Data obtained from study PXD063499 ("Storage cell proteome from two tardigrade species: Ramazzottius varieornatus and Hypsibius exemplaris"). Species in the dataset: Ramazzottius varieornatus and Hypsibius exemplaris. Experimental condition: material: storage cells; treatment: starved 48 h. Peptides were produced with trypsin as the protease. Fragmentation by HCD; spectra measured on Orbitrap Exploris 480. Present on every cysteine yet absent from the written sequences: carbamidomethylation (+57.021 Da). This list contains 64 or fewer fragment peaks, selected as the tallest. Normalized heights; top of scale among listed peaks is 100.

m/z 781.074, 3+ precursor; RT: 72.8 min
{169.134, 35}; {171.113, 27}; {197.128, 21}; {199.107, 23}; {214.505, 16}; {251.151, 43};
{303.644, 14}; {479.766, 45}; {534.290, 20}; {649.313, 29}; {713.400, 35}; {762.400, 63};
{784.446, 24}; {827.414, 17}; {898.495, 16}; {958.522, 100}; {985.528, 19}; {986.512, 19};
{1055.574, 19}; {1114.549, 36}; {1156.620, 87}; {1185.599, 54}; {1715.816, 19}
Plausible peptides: {"LHLSYVANSEAPTPVIDTSQAK": 0.99}
Calculated monoisotopic mass: 2340.1961 Da; Share of listed intensity explained: 87%; Cleavages seen: 11 of 21; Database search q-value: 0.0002; Protein: receptor protein-tyrosine kinase (RvY_08453-1, A0A1D1V864); Stretches of unproven order: L1-H2, L3-V6, P12-T13, P14-V15, T18-K22
Peak assignments:
169.134 internal PV-CO
171.113 internal VA
197.128 internal PV
199.107 internal PT
251.151 b2
479.766 y9²⁺
534.290 y5
649.313 y6
713.400 b6
762.400 y7
784.446 b7
898.495 b8
958.522 y9
985.528 b9
1114.549 b10
1156.620 y11
1185.599 b11